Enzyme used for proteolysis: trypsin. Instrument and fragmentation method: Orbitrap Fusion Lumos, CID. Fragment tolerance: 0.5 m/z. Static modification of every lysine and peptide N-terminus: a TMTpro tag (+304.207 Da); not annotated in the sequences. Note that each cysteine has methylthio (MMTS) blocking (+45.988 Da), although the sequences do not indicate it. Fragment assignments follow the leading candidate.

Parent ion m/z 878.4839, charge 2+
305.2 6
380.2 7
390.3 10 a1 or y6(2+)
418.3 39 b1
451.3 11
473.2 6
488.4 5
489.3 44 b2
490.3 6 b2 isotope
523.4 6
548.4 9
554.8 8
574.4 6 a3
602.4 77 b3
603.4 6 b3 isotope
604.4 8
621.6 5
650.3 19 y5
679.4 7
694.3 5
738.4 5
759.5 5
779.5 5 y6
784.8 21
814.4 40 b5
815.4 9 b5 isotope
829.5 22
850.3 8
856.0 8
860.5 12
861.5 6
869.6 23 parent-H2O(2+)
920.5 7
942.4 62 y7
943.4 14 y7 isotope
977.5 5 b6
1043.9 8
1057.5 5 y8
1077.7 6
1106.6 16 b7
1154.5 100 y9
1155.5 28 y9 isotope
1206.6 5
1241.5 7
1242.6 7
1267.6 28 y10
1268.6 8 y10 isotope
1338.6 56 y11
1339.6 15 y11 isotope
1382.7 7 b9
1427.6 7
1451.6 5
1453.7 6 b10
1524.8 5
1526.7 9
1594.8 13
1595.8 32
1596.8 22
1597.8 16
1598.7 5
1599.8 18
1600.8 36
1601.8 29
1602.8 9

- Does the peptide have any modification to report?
  Modifications to report: none.

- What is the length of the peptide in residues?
  A total of 12 residues.

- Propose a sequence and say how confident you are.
  LALPDYEYLAQR, probability 0.99

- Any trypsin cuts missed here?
  It has none.